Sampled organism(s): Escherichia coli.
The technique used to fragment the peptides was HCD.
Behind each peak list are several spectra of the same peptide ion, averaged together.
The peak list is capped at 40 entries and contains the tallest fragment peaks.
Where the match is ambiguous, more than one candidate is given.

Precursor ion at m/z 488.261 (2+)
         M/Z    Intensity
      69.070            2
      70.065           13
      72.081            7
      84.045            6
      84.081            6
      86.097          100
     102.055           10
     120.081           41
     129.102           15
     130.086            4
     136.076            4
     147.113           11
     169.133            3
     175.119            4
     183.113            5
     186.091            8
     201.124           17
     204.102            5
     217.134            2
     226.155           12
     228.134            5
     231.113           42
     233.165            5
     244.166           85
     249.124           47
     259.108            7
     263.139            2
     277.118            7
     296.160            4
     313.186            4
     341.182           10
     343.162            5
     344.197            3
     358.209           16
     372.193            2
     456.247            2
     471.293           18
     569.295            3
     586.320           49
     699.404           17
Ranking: {"EFIDLNPK": "confident"}
Order taken from the database: E1-F2
Peaks accounted for: {"imm(P)": 70.065, "imm(E-H2O)": 84.045, "imm(K-NH3)": 84.081, "imm(L/I)": 86.097, "a1": 102.055, "imm(F)": 120.081, "y1-H2O": 129.102, "y1-NH3": 130.086, "y1": 147.113, "y2-H2O": 226.155, "internal-LN": 228.134, "y2": 244.166, "a2": 249.124, "b2-H2O": 259.108, "b2": 277.118, "y3-NH3": 341.182, "internal-DLN": 343.162, "y3": 358.209, "b3-H2O": 372.193, "internal-IDLN": 456.247, "y4": 471.293, "y5-NH3": 569.295, "y5": 586.320, "y6": 699.404}